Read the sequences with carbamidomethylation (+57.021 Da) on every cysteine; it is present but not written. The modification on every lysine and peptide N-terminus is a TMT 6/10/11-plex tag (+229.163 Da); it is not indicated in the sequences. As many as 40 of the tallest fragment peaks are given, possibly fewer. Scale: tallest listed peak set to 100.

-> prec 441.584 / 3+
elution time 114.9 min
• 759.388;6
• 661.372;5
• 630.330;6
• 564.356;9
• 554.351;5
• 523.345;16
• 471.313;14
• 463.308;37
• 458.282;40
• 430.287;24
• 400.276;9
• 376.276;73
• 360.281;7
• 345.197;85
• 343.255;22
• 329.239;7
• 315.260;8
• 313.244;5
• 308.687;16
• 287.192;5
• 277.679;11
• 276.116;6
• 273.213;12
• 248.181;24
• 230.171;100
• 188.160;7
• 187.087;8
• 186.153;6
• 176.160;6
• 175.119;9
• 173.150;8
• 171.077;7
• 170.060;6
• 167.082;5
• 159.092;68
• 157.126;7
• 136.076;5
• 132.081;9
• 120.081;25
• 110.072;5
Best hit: DLWDTSK (99%)
PTMs: only the fixed ones
Chemical formula: C54[13C]8H97N11[15N]2O18
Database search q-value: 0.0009
Neutral mass: 1321.730 Da
Peak identities: imm. W at 159.092, tag ion at 230.171, b1+ at 345.197, y1+ at 376.276, a2+ at 430.287, b2+ at 458.282, y2+ at 463.308, y3+ at 564.356, y4-H2O+ at 661.372, b4+ at 759.388

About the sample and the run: Source species: Emiliania huxleyi. The proteins were cleaved with trypsin. Spectra were acquired by HCD fragmentation; the instrument was Q Exactive HF.